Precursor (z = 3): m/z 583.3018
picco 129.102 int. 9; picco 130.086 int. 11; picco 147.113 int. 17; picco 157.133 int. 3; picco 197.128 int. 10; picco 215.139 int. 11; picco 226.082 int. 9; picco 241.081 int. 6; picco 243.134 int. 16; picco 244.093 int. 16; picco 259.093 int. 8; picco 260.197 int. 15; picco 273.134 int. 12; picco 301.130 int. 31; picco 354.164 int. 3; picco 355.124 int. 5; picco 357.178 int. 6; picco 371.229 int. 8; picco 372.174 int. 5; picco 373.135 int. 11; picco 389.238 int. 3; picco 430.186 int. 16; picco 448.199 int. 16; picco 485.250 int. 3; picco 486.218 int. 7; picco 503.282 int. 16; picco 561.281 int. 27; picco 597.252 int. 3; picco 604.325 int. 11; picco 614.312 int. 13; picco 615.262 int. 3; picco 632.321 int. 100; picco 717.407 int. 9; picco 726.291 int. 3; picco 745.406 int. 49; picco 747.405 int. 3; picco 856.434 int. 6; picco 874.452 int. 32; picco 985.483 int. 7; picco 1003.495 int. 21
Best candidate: HYFLALEEIENEIK, 99%
Modifications: none | Monoisotopic mass: 1746.8829 Da | Matched intensity: 95% | Bond coverage: 11 of 13 | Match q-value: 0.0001
Labelled peaks:
- y1-H2O, 129.102
- y1-NH3, 130.086
- y1, 147.113
- int. LE-CO, 215.139
- int. EN-H2O, 226.082
- int. EE-H2O, 241.081
- int. LE, 243.134
- int. EN, 244.093
- int. EE, 259.093
- y2, 260.197
- a2, 273.134
- b2, 301.130
- int. LEE-H2O, 354.164
- int. ENE-H2O, 355.124
- int. IEN, 357.178
- y3-H2O, 371.229
- int. LEE, 372.174
- int. ENE, 373.135
- y3, 389.238
- b3-H2O, 430.186
- b3, 448.199
- int. EIEN, 486.218
- y4, 503.282
- b4, 561.281
- a5, 604.325
- b5-H2O, 614.312
- b5, 632.321
- a6, 717.407
- b6, 745.406
- b7-H2O, 856.434
- b7, 874.452
- b8-H2O, 985.483
- b8, 1003.495

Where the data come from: Experimental condition: organism: Helicobacter pylori. Enzyme: trypsin.